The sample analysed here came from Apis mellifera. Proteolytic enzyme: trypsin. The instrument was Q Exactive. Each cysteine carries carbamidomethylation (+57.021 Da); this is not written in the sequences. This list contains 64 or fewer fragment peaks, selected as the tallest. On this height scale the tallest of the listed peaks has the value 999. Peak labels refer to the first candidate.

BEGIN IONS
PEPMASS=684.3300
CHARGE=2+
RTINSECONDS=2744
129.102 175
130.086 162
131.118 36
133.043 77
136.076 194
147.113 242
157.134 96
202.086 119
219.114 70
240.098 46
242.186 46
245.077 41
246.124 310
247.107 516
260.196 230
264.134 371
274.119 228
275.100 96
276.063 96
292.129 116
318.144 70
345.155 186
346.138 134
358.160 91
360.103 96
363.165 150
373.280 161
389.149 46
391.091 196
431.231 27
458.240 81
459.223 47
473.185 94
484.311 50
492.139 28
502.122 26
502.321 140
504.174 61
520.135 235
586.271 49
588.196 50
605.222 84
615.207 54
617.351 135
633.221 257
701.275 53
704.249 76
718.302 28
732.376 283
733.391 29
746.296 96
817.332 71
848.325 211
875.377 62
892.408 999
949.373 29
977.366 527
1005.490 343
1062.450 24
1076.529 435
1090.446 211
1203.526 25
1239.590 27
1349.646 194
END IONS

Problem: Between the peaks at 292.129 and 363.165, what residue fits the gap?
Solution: The spacing of 71.036 matches alanine (A), whose residue mass is 71.037.

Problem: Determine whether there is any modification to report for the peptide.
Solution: No.

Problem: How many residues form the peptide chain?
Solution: The peptide is 11 residues long.

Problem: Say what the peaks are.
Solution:
147.113 → y1 +K
260.196 → y2 +L
373.280 → y3 +L
502.321 → y4 +E
617.351 → y5 +D
732.376 → y6 +D
892.408 → y7 +C
1005.490 → y8 +L
1076.529 → y9 +A
1239.590 → y10 +Y
292.129 → b2 +QY
363.165 → b3 +A
129.102 → y1-H2O
130.086 → y1-NH3
242.186 → y2-H2O
484.311 → y4-H2O
875.377 → y7-NH3
274.119 → b2-H2O
275.100 → b2-NH3
345.155 → b3-H2O
346.138 → b3-NH3
458.240 → b4-H2O
459.223 → b4-NH3
848.325 → b7-H2O
977.366 → b8-H2O
1090.446 → b9-H2O
1203.526 → b10-H2O
264.134 → a2
245.077 → int(DE)
276.063 → int(CD)
358.160 → int(DEL)
360.103 → int(DDE)
389.149 → int(LCD)
391.091 → int(CDD)
473.185 → int(DDEL)
504.174 → int(LCDD)
520.135 → int(CDDE)
133.043 → immonium C(cam)
136.076 → immonium Y

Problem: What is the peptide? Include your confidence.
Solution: QYALCDDELLK [99%]

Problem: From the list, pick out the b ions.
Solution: b2 and b3.

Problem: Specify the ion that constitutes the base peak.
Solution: mz=892.408; ion=y7; description=the last 7 residues (CDDELLK), charge 1+

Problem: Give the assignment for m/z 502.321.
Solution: The peak at m/z 502.321 is the ion y4, which here means the last 4 residues (ELLK), charge 1+.